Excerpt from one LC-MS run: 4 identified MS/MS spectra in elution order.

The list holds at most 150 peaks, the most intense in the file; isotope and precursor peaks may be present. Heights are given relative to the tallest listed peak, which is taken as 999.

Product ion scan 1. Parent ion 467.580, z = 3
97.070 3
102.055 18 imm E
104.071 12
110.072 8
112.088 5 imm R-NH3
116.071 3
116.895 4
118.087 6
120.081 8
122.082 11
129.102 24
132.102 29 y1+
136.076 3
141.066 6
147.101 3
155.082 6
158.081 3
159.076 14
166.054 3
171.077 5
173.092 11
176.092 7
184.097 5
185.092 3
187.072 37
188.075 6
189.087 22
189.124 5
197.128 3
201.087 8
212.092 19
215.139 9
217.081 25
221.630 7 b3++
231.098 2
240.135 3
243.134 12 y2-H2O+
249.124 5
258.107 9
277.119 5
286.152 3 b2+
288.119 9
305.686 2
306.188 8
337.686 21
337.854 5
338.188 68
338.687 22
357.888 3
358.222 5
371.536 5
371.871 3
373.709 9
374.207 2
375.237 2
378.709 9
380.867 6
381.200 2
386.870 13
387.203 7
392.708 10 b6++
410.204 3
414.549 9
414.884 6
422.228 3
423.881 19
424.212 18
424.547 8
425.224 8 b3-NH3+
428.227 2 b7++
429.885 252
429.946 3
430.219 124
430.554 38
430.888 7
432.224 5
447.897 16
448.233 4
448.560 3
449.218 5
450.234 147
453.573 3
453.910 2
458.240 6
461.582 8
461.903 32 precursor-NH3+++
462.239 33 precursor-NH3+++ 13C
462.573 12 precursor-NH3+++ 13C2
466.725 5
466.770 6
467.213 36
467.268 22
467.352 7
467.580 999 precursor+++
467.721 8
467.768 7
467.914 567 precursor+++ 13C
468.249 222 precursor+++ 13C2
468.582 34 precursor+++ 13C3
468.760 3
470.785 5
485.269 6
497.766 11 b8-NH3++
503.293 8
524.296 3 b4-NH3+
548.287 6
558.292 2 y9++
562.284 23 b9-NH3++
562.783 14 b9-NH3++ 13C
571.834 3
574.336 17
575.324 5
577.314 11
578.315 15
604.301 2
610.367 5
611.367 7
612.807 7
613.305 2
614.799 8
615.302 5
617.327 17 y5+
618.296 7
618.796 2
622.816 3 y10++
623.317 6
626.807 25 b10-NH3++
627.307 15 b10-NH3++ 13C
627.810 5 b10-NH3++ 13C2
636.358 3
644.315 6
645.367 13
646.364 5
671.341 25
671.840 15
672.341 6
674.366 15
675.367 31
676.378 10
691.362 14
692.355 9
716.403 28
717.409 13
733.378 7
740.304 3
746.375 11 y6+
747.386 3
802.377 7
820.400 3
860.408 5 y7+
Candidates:
#1 RERVNEAREEL [0.90]

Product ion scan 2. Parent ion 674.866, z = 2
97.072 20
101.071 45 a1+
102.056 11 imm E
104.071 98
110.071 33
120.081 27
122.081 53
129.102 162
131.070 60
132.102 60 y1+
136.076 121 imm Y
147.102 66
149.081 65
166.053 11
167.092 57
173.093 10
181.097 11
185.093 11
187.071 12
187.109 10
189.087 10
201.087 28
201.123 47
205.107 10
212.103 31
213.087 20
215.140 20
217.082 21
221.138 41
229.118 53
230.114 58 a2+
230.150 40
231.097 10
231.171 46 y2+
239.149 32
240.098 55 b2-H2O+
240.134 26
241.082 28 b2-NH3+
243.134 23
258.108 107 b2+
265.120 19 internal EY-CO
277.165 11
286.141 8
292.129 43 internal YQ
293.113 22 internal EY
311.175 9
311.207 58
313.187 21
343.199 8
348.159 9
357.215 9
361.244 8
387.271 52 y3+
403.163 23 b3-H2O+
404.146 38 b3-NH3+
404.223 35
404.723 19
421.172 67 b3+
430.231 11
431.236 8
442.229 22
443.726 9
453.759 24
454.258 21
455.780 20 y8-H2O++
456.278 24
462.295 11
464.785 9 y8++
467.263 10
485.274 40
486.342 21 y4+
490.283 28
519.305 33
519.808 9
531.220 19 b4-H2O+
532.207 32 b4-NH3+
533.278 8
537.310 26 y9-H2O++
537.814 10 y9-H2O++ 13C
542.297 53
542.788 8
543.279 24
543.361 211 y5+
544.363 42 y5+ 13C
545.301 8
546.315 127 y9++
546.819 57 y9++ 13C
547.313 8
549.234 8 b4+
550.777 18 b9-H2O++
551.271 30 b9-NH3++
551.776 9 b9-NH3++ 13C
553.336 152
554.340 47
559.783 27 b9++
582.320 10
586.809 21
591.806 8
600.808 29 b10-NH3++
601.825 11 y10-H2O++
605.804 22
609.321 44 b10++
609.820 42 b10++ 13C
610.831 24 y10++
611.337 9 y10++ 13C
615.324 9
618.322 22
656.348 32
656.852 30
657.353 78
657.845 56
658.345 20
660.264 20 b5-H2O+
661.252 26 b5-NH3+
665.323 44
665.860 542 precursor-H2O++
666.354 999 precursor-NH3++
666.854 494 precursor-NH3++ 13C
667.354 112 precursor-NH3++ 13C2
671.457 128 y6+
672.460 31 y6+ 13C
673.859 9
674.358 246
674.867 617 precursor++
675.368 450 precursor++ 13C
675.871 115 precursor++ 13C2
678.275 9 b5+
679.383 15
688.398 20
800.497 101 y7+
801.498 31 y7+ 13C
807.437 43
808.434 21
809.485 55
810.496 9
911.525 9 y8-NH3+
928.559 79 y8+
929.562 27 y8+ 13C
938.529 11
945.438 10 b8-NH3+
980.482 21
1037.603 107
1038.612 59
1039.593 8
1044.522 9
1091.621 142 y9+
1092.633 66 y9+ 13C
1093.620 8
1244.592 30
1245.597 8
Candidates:
#1 QEYQEKGVRVL [0.99]

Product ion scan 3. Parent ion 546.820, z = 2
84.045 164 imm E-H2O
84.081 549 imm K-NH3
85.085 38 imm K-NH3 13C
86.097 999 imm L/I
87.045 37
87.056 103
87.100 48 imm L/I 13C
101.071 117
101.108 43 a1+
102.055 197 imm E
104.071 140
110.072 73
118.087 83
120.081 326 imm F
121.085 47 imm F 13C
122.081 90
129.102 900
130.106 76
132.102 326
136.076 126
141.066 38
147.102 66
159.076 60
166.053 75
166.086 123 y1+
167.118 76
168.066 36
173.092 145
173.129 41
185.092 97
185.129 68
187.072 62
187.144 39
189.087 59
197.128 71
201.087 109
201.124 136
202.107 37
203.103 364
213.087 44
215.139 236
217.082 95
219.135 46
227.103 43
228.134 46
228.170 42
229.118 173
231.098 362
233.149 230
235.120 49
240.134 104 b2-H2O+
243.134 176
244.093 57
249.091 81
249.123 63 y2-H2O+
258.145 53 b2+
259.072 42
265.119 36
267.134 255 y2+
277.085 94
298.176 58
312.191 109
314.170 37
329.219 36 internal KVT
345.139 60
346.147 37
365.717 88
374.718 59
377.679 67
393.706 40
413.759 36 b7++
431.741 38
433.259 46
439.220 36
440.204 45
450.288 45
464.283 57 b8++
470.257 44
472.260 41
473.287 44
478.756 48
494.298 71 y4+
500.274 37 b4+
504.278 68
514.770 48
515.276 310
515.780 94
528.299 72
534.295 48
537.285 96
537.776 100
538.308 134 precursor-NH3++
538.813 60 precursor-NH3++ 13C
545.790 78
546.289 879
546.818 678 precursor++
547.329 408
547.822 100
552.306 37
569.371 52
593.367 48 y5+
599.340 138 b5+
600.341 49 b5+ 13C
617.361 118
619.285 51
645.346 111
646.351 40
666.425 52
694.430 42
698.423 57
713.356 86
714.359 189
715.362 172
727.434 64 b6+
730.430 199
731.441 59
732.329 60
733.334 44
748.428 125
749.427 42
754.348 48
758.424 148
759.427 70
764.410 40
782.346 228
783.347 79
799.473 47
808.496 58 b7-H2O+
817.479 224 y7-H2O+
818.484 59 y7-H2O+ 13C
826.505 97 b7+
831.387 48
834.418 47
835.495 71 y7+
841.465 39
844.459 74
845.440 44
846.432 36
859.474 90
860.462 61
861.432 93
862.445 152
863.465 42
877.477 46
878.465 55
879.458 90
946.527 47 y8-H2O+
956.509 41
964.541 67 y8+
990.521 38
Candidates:
#1 KEEIVKVTF [0.99]

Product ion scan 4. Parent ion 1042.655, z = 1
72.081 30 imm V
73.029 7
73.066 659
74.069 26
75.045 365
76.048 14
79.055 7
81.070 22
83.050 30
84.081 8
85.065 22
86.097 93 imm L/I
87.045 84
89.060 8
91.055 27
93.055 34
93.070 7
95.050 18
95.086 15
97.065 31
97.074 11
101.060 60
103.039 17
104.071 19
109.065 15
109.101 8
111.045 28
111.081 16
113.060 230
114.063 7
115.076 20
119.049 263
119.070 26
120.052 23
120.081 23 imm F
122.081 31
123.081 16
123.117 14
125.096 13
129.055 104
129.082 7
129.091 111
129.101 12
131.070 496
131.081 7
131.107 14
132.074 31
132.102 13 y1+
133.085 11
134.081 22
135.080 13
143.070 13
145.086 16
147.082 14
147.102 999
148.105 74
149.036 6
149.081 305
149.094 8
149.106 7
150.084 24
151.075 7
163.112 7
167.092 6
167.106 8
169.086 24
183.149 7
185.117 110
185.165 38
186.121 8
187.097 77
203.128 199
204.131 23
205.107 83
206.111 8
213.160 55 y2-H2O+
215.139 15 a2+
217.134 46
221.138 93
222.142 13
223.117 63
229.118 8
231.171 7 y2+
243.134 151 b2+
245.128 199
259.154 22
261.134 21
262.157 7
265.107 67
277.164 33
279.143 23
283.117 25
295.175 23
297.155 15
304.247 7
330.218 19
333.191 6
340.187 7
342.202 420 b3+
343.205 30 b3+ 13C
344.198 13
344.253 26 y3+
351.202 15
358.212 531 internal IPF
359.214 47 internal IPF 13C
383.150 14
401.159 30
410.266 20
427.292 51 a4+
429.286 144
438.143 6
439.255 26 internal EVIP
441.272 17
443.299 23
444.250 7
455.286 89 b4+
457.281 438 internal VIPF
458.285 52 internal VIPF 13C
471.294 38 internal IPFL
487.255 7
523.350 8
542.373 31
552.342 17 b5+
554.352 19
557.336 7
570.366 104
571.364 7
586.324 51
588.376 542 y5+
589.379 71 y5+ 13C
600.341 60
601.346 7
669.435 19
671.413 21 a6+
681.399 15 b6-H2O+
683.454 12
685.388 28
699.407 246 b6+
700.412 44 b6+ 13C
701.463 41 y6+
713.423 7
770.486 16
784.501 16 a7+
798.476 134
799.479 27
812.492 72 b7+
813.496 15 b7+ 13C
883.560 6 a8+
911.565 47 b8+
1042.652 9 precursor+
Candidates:
#1 IEVIPFLVL [0.99]

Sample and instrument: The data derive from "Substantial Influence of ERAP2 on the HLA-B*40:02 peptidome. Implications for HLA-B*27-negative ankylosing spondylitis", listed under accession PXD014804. The specimen is from Homo sapiens. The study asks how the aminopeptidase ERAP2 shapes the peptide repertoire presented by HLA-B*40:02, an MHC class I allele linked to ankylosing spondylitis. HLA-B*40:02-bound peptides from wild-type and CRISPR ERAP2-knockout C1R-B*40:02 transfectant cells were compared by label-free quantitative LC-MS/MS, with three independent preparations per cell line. Sample conditions: strain: HMy2.C1R transfected with HLA-B*40:02; material: B lymphoblastoid cells; extract: HLA class I-bound peptides (W6/32 immunoaffinity, acid elution). The peptides were measured without protease digestion. Which instrument and fragmentation? Q Exactive and HCD.